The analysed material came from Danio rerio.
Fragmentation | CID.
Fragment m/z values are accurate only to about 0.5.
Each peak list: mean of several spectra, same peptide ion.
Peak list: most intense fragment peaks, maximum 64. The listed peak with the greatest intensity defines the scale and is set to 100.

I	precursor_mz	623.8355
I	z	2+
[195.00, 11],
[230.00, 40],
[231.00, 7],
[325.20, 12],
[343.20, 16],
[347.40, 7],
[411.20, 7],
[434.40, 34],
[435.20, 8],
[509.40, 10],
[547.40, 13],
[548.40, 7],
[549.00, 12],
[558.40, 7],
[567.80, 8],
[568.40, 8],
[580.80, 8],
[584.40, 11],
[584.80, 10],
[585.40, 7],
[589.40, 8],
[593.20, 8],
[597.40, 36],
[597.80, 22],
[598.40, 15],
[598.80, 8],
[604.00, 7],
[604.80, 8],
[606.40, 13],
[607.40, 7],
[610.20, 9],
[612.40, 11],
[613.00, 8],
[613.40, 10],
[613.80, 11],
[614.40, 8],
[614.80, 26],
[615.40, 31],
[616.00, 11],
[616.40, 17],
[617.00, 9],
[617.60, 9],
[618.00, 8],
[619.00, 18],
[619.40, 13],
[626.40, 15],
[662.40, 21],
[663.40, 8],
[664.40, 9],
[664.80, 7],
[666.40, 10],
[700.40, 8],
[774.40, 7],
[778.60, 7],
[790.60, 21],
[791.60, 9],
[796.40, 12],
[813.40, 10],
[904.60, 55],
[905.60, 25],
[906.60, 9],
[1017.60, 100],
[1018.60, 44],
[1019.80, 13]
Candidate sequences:
1) TQLNQDISSLK - 0.99
Calculated monoisotopic mass: 1245.6565 Da
Stretches of unproven order: T1-Q2, S9-K11
Annotated peaks: [(1017.60, "y9+"), (904.60, "y8+"), (1018.60, "y9+ isotope"), (230.00, "b2+"), (434.40, "y4+"), (614.80, "parent-H2O++"), (905.60, "y8+ isotope"), (662.40, "y6+"), (790.60, "y7+"), (343.20, "b3+"), (547.40, "y5+"), (325.20, "b3-H2O+"), (796.40, "b7-NH3+"), (509.40, "y9++"), (813.40, "b7+"), (791.60, "y7+ isotope"), (663.40, "y6+ isotope"), (435.20, "y4+ isotope"), (700.40, "b6+"), (568.40, "b5-NH3+"), (347.40, "y3+")]